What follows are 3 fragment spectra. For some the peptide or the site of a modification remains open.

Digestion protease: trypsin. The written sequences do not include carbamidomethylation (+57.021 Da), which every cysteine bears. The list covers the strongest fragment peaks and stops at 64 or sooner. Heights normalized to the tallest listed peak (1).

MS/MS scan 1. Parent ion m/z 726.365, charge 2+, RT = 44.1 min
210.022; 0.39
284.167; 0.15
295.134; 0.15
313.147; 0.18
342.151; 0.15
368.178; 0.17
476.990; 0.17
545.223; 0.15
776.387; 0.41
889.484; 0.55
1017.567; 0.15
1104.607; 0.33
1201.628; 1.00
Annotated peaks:
- y7+, 776.387
- y8+, 889.484
- y11+, 1201.628
Match: YSPSQIGACVLEK
Reliability: good
Mods: only the fixed ones; Monoisotopic mass: 1450.7126 Da; Precursor neutral mass: 1450.715 Da

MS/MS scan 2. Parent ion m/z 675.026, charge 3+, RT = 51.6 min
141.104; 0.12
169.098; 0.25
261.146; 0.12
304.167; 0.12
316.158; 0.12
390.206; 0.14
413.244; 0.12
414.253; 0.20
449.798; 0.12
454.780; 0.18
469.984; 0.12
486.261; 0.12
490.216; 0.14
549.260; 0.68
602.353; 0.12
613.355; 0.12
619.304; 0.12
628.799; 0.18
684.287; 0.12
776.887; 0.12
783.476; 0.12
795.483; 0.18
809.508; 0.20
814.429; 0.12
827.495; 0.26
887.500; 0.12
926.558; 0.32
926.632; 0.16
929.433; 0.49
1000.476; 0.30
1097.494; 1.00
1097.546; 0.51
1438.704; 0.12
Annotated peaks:
- y3+, 390.206
- b8++, 414.253
- b9-H2O++, 454.780
- y9++, 549.260
- b6+, 613.355
- b8+, 827.495
- b9+, 926.558
- y9+, 1097.494
Match: SIKNAVITVPAYFNDSQR
Reliability: tentative
Precursor neutral mass: 2022.056 Da

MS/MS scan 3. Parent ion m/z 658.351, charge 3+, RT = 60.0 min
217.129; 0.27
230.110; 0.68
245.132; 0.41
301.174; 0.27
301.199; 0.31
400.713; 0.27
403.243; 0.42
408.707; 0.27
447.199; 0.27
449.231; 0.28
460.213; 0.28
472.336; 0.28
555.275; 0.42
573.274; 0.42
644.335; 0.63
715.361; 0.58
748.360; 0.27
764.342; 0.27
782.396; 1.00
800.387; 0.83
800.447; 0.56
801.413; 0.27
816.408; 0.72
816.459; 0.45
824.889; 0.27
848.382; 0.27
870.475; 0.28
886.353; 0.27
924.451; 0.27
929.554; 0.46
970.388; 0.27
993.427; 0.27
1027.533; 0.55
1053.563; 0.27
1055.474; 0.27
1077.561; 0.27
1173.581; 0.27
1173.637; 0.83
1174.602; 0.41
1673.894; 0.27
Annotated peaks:
- b2+, 230.110
- y8++, 408.707
- b5+, 573.274
- y7+, 715.361
- b7-H2O+, 782.396
- y8+, 816.408
Match: TQTEINLPFITANQTGPK
Reliability: good
Mods: none; Monoisotopic mass: 1972.0266 Da; Precursor neutral mass: 1972.031 Da